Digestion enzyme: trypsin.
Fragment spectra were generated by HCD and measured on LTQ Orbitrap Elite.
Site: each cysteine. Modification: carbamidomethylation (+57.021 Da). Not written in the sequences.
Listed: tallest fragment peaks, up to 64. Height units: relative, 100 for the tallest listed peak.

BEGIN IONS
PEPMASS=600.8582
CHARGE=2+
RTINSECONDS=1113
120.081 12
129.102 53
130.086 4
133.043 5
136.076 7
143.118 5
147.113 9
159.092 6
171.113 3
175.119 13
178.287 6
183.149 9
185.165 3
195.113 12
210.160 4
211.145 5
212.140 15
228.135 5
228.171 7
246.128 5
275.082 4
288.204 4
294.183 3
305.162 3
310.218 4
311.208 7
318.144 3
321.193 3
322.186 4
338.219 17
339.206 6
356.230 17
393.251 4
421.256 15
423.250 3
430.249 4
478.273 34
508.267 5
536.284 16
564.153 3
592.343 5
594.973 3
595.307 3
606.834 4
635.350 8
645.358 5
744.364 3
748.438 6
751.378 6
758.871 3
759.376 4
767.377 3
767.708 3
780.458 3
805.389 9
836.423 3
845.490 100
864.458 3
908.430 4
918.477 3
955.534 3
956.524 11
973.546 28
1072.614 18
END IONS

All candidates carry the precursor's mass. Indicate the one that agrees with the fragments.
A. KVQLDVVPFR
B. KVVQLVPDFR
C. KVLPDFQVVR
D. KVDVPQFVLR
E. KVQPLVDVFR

(E)

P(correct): 99%
Marked peaks:
120.08,immonium F
175.12,y1
210.16,b2-18
211.15,b2-17
228.14,internal-VQ
228.17,b2
305.16,y2-17
322.19,y2
338.22,b3-18
339.21,b3-17
356.23,b3
421.26,y3
423.25,y7^2
478.27,y8-18^2
536.28,y4
592.34,prec-17^2
635.35,y5
748.44,y6
780.46,b7
845.49,y7
955.53,y8-18
956.52,y8-17
973.55,y8
1072.61,y9